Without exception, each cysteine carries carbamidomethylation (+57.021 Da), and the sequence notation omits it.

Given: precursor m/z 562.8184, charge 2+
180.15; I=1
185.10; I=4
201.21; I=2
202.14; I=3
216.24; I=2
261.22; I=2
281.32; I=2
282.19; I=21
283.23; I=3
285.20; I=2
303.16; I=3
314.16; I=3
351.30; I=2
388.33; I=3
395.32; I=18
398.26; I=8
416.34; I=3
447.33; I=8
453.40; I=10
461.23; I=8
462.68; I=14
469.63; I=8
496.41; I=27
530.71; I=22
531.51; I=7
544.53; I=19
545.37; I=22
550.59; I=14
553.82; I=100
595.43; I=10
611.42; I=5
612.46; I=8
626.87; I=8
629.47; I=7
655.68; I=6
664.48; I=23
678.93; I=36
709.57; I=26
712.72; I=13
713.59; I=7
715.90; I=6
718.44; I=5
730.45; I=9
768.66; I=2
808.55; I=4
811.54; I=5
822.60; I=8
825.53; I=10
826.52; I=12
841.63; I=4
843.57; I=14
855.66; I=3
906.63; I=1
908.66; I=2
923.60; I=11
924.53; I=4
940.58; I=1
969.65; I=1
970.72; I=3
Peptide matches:
1. SNTLNVTLPR[Label:13C(6)15N(4)]: 99%
Mods: a heavy SILAC label on R10; Chemical formula: C41[13C]6H83N11[15N]4O16; Backbone bonds with an ion: 8 of 9; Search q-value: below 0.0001; From protein: Monooxygenase family protein (NWMN_2206, A0A0H3KID8); Protein positions: 88-97; Organism: Staphylococcus aureus; Residues whose order the peaks leave open: S1-N2
Annotated peaks: 202.14 -> b2, 282.19 -> y2, 285.20 -> b3-H2O, 303.16 -> b3, 388.33 -> a4, 395.32 -> y3, 398.26 -> b4-H2O, 416.34 -> b4, 453.40 -> y8-H2O 2+, 496.41 -> y4, 553.82 -> prec-H2O 2+, 595.43 -> y5, 611.42 -> b6-H2O, 612.46 -> b6-NH3, 629.47 -> b6, 709.57 -> y6, 730.45 -> b7, 822.60 -> y7, 825.53 -> b8-H2O, 826.52 -> b8-NH3, 843.57 -> b8, 906.63 -> y8-NH3, 923.60 -> y8, 924.53 -> y8 13C, 940.58 -> b9

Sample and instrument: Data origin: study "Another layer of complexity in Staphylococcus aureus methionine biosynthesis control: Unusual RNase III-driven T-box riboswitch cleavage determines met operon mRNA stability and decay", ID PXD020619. Derived from Staphylococcus aureus subsp. aureus str. Newman. Recorded for this sample: strain: Newman; material: cells; medium: chemically defined medium without methionine; treatment: methionine addition after methionine deprivation; dose: 10 mM methionine. Enzyme used for proteolysis: trypsin. Expect fragment mass errors of up to 0.5 m/z.